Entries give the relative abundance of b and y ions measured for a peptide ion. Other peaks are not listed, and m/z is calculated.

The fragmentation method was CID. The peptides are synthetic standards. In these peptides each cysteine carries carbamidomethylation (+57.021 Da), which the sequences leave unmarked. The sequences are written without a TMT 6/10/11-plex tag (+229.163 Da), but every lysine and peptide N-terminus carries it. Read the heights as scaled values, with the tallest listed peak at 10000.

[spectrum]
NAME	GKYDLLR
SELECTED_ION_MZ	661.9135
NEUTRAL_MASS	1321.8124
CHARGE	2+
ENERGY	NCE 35
288.203:100 y2
401.287:6899 y3
461.774:2200 b4^2
516.314:200 y4
518.316:1400 b5^2
574.858:1801 b6^2
644.450:1200 b2
679.377:200 y5
807.513:300 b3
922.540:10000 b4
1035.624:600 b5
1036.635:300 y6
1148.708:1899 b6

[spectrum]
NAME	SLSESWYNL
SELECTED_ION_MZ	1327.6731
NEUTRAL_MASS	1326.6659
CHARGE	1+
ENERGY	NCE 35
430.286:700 b2
517.318:1200 b3
646.361:4099 b4
733.393:4900 b5
919.472:6899 b6
1011.478:100 y8
1082.536:10000 b7
1196.578:8999 b8

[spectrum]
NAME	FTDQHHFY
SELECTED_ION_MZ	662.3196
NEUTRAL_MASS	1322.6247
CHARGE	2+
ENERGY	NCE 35
329.150:300 y2
377.239:200 b1
429.719:800 b5^2
466.208:2000 y3
474.204:100 y7^2
478.286:100 b2
498.248:10000 b6^2
571.783:9199 b7^2
593.313:5400 b3
603.267:500 y4
721.372:1200 b4
731.326:1700 y5
858.431:6001 b5
947.401:200 y7
995.490:400 b6

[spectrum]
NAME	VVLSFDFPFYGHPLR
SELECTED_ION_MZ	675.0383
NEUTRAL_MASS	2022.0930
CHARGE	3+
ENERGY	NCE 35
261.661:300 y4^2
290.172:100 y5^2
329.239:300 b1
371.703:700 y6^2
385.256:2700 y3
428.307:600 b2
445.238:600 y7^2
493.764:6699 y8^2
522.315:1400 y4
541.391:1600 b3
567.298:9502 y9^2
579.336:3301 y5
624.812:400 y10^2
628.423:1500 b4
698.346:200 y11^2
742.399:3301 y6
775.492:800 b5
798.404:200 y13^2
819.930:2800 b12^2
847.938:400 y14^2
868.456:200 b13^2
889.468:2200 y7
890.518:10000 b6
924.998:1200 b14^2
986.521:5098 y8
1037.587:4900 b7
1133.589:200 y9
1134.640:200 b8
1248.616:100 y10
1281.708:500 b9
1501.793:300 b11

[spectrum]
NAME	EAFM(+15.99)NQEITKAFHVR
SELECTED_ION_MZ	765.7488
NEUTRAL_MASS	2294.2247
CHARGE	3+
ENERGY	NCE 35
600.874:10000 y8^2
724.354:5000 b4
1011.530:5000 b13^2
1061.064:5000 b14^2

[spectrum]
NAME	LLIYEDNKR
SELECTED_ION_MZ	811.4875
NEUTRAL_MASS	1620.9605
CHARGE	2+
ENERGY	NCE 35
343.254:2500 b1
456.338:3501 b2
527.280:300 y6^2
532.377:500 y2
569.422:2800 b3
583.822:200 y7^2
640.364:500 y8^2
646.420:10000 y3
724.432:1100 b8^2
732.486:2800 b4
761.447:2400 y4
861.528:2100 b5
890.489:1100 y5
976.555:9502 b6
1053.553:3601 y6
1090.598:200 b7
1166.637:3000 y7
1279.721:3401 y8
1447.856:1600 b8

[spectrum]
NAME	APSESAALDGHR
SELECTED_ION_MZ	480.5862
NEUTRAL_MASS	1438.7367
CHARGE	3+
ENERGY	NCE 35
175.119:1357 y1
185.103:741 y3^2
242.617:494 y4^2
299.159:2469 y5^2
301.207:864 b1
312.178:741 y2
334.677:3086 y6^2
369.199:10000 y3
370.196:3086 y7^2
398.260:370 b2
413.712:3210 y8^2
484.226:3704 y4
485.292:2346 b3
570.276:247 y11^2
597.310:9385 y5
614.335:4075 b4
633.320:1975 b11^2
668.347:6665 y6
701.367:2839 b5
739.385:1235 y7
772.404:3086 b6
826.417:617 y8
843.441:3950 b7
956.525:123 b8
1071.552:247 b9

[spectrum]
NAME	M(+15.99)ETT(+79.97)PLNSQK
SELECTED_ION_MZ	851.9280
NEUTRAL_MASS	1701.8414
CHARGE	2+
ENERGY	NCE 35
376.276:700 y1
377.206:300 b1
504.334:300 y2
506.248:400 b2
591.366:800 y3
607.296:300 b3
705.409:700 y4
788.310:1400 b4
818.493:400 y5
915.546:10000 y6
998.447:500 b6
1112.490:300 b7
1197.608:300 y8
1327.580:200 b9

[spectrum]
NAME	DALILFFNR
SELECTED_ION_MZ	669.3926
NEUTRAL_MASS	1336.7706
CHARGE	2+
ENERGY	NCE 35
289.162:300 y2
345.197:5498 b1
416.234:3501 b2
436.230:1300 y3
529.318:7202 b3
583.299:2500 y4
642.402:8799 b4
696.383:4399 y5
755.486:10000 b5
809.467:4399 y6
902.555:6499 b6
922.551:3201 y7
993.588:6401 y8
1049.623:2000 b7
1163.666:2400 b8